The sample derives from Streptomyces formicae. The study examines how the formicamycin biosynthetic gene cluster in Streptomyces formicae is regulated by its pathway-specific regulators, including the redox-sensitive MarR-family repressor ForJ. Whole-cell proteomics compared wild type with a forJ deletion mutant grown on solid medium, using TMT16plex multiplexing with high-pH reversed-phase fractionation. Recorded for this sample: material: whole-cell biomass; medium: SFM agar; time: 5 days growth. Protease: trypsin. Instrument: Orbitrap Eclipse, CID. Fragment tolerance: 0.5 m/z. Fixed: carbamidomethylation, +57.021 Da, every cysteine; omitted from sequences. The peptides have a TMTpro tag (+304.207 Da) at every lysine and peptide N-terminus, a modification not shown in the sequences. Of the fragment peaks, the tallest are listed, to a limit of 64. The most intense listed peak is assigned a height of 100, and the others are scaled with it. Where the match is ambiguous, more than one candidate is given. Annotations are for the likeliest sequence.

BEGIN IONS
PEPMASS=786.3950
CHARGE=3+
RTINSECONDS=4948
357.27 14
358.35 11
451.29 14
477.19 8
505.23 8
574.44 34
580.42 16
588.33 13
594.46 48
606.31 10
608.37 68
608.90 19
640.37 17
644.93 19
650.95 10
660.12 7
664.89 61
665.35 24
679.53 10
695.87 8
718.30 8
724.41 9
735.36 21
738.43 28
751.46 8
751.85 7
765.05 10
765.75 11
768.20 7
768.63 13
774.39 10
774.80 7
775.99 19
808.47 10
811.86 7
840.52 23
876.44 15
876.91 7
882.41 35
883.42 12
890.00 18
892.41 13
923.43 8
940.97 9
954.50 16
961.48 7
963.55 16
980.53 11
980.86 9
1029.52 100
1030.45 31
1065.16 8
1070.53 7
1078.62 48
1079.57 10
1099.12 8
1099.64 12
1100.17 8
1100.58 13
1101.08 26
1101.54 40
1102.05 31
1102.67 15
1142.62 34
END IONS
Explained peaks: 477.19 = y4; 574.44 = b3; 588.33 = y5-H2O; 606.31 = y5; 608.37 = b8++; 640.37 = y10++; 664.89 = b9++; 718.30 = y6-NH3; 735.36 = y6; 738.43 = b10++; 811.86 = b11++; 876.44 = b12++; 882.41 = y7; 883.42 = y7 isotope; 892.41 = y14++; 940.97 = b13++; 961.48 = y16-H2O++; 963.55 = b6; 1029.52 = y8; 1030.45 = y8 isotope; 1078.62 = b7; 1079.57 = b7 isotope; 1142.62 = y9
Hits: {"LGVPYEDHLFFEEQSSR": 0.99}
Mods: only the fixed ones
Calculated mass: 2356.1660 Da
Explained intensity: 51%
Backbone bonds with an ion: 9 of 16
Specificity: one end was not made by the enzyme
Stretches of unproven order: L1-V3, P4-E6, Q14-R17